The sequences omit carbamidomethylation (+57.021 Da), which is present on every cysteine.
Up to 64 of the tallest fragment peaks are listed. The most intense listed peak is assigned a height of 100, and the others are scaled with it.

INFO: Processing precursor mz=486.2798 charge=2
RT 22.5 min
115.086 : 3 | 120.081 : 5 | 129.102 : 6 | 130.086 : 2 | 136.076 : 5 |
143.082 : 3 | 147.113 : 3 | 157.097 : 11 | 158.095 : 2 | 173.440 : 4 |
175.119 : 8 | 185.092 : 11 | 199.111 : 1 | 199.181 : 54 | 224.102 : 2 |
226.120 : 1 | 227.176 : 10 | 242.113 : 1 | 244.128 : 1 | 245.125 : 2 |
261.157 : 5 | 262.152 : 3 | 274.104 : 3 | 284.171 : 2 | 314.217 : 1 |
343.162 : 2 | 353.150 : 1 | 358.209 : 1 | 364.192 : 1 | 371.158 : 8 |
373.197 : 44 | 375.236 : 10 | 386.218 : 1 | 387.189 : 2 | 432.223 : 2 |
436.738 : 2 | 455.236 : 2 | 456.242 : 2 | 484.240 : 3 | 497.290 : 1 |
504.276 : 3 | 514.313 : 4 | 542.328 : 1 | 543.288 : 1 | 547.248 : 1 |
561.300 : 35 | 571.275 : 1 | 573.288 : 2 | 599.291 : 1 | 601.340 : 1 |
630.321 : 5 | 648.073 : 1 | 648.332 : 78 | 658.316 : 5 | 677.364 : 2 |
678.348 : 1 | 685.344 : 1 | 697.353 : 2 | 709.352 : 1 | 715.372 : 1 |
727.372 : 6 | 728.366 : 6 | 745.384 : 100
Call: IIPSGEISR (prob. 99%)
Modifications: none
Calculated monoisotopic mass: 970.5447 Da
Precursor error: +0.3 ppm
Share of listed intensity explained: 83%
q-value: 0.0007
Protein's organism: Fusobacterium nucleatum
Interpreted peaks: 157.097 is int. PS-CO, 158.095 is y1-NH3, 175.119 is y1, 185.092 is int. PS, 199.181 is a2, 224.102 is int. PSG-H2O, 227.176 is b2, 242.113 is int. PSG, 244.128 is y4-NH3(2+), 245.125 is y2-NH3, 262.152 is y2, 274.104 is int. SGE, 358.209 is y3-NH3, 364.192 is y7-H2O(2+), 371.158 is int. PSGE, 373.197 is y7(2+), 375.236 is y3, 387.189 is int. SGEI, 484.240 is int. PSGEI, 504.276 is y4, 543.288 is y5-H2O, 561.300 is y5, 571.275 is int. PSGEIS, 630.321 is y6-H2O, 648.332 is y6, 727.372 is y7-H2O, 745.384 is y7

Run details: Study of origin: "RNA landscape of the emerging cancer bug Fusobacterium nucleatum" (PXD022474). Taxon: Fusobacterium nucleatum subsp. nucleatum ATCC 23726. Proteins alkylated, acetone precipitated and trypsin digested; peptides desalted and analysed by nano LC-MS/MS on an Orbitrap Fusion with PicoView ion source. Sample conditions: strain: ATCC 23726. The digestion used trypsin. Run on Orbitrap Fusion, fragmented with HCD.